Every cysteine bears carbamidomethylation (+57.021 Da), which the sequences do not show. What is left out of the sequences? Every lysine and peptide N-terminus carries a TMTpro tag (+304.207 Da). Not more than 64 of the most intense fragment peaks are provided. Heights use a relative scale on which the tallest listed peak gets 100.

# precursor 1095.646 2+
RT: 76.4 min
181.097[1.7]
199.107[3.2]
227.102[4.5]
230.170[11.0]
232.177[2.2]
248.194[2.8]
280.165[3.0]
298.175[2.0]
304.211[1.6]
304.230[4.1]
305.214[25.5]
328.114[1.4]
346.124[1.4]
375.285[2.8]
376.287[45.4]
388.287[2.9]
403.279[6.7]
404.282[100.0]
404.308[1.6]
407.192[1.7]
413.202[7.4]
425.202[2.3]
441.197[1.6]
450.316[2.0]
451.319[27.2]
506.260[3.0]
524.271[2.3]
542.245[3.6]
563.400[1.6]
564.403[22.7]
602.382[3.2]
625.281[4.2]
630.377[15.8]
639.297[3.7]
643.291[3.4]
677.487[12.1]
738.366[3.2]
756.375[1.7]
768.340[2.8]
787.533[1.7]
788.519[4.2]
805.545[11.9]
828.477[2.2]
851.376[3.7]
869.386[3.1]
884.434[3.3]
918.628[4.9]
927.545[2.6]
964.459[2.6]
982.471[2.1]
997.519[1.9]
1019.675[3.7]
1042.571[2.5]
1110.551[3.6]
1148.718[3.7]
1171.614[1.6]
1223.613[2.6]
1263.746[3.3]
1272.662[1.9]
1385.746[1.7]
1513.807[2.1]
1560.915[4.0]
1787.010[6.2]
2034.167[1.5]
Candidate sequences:
  VPEPTVDETIQILK 99%
Chemical formula: C87[13C]14H170N18[15N]4O30; Monoisotopic mass: 2189.2804 Da; Cleavages seen: 11 of 13; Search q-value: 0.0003; Protein match: Chaperone protein ClpC1, chloroplastic (CLPC1, Q9FI56); Protein's organism: Arabidopsis thaliana; Measured neutral mass: 2189.277 Da; Order not shown by the fragments: P2-E3, P4-T5
What each peak is: 404.282 -> b(1), 376.287 -> a(1), 451.319 -> y(1), 305.214 -> whole tag, 564.403 -> y(2), 630.377 -> b(3), 677.487 -> y(3), 805.545 -> y(4), 413.202 -> internal PTVD, 1787.010 -> y(13), 918.628 -> y(5), 227.102 -> internal PE, 788.519 -> y(4)-NH3, 1560.915 -> y(11), 1148.718 -> y(7), 1019.675 -> y(6), 639.297 -> internal PEPTVD, 542.245 -> internal PTVDE, 643.291 -> internal PTVDET, 1263.746 -> y(8), 602.382 -> a(3), 199.107 -> internal PT, 280.165 -> internal PTV-H2O, 927.545 -> b(6), 1042.571 -> b(7), 425.202 -> internal PEPT, 524.271 -> internal PEPTV, 828.477 -> b(5), 1513.807 -> b(11), 298.175 -> internal PTV, 1272.662 -> b(9), 181.097 -> internal PT-H2O, 1385.746 -> b(10), 787.533 -> y(4)-H2O, 1171.614 -> b(8), 328.114 -> internal DET-H2O, 346.124 -> internal DET

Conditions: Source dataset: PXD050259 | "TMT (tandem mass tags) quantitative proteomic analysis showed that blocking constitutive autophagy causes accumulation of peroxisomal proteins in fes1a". Species: Arabidopsis thaliana. Sample conditions: material: seedlings; medium: MS solid medium. Protease used: trypsin. MS/MS on Q Exactive HF, fragmentation by HCD.